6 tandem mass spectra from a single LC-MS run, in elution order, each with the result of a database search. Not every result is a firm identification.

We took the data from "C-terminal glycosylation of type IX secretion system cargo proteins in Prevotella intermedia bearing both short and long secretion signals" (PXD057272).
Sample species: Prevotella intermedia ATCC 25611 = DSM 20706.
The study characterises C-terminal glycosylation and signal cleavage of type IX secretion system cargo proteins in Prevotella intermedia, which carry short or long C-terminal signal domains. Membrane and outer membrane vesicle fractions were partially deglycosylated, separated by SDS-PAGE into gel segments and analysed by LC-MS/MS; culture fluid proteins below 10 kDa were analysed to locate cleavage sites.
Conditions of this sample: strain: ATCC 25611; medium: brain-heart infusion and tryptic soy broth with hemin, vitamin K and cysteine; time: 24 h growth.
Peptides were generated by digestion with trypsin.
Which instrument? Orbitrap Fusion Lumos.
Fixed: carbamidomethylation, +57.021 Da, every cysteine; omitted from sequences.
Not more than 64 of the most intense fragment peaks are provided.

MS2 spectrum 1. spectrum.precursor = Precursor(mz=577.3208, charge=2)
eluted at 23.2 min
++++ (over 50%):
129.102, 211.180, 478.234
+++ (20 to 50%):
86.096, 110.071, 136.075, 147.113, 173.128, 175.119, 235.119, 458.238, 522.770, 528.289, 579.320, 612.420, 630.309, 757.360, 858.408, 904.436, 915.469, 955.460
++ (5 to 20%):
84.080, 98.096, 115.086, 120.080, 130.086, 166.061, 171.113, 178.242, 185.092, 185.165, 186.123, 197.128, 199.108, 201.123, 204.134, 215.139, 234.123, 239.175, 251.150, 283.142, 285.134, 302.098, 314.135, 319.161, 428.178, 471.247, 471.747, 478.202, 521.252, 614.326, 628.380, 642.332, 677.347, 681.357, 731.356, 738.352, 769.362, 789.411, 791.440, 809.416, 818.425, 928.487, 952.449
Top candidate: unassigned
Precursor neutral mass: 1152.627 Da

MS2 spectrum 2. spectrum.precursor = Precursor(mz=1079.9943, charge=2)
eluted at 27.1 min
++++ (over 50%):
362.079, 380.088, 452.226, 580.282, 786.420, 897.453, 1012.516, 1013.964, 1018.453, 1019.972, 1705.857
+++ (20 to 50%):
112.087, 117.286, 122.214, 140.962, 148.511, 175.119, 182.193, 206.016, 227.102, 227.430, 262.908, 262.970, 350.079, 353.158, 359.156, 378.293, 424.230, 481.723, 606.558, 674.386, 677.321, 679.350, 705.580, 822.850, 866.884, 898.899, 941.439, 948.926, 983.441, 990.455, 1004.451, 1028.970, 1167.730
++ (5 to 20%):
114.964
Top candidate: unknown
Precursor neutral mass: 2157.974 Da

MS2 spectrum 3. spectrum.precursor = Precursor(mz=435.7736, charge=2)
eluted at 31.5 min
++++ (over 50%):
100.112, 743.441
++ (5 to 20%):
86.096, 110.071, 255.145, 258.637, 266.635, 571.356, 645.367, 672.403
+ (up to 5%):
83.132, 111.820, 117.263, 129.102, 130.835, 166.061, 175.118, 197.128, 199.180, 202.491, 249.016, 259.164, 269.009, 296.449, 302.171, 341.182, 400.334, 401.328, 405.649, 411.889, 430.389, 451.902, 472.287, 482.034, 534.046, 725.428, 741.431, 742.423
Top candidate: not identified
Precursor neutral mass: 869.533 Da

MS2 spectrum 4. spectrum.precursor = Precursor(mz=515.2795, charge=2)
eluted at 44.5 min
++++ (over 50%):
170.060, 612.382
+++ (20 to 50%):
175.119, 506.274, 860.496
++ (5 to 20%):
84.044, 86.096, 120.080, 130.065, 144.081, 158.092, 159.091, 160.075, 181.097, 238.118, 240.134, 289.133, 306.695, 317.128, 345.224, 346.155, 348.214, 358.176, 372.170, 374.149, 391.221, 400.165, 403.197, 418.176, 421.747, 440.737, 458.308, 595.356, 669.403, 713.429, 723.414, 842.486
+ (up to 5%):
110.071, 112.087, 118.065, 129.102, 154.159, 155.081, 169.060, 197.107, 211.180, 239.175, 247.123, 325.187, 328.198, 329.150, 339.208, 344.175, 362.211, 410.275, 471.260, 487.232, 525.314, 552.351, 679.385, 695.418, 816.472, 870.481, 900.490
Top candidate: unknown
Precursor neutral mass: 1028.544 Da

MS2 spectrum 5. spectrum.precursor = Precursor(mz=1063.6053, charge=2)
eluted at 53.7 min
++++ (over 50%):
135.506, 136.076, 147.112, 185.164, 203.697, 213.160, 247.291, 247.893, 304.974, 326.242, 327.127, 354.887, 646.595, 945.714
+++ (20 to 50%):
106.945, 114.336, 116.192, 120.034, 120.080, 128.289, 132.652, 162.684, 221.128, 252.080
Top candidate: no reliable match
Precursor neutral mass: 2125.196 Da

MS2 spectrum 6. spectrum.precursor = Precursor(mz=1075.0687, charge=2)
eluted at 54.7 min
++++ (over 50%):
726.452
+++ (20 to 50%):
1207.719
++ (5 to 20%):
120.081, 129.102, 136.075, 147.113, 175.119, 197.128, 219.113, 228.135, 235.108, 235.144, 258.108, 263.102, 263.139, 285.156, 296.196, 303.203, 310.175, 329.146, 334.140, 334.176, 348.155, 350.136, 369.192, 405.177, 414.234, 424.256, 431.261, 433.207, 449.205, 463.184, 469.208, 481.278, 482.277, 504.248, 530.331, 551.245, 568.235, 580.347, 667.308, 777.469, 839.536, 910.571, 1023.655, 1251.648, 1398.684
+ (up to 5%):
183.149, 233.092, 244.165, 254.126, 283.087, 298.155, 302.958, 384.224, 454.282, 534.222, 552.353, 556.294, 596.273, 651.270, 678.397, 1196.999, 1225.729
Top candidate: unknown
Precursor neutral mass: 2148.123 Da